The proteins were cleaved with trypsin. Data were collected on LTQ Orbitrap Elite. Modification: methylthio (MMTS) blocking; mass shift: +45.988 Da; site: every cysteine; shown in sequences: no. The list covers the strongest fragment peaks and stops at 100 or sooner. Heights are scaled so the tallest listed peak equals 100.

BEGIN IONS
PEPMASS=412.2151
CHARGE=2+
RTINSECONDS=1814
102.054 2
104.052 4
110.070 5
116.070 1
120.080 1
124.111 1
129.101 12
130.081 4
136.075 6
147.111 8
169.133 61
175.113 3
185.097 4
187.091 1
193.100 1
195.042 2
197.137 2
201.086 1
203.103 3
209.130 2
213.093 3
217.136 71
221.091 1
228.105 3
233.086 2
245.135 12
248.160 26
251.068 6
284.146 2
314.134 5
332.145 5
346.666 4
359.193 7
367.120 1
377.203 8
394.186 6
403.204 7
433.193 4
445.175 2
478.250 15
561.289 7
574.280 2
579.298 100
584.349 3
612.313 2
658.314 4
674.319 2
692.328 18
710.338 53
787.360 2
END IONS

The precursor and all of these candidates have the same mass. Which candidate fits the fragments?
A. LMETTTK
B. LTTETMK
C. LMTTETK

LMTTETK, labeled C. The matched b and y ions number 5 for A, 2 for B and 7 for C.

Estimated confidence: near certain, 99%
Identified fragments: y1 at 147.11, y2 at 248.16, y3 at 377.20, y4 at 478.25, y5 at 579.30, y6 at 710.34, b2 at 245.14, y1-H2O at 129.10, y3-H2O at 359.19, y5-H2O at 561.29, y6-H2O at 692.33, y6-H2O 2+ at 346.67, a2 at 217.14, internal TT at 203.10, internal TTE-H2O at 314.13, internal TTE at 332.15, internal TTET at 433.19, imm. E at 102.05, imm. M at 104.05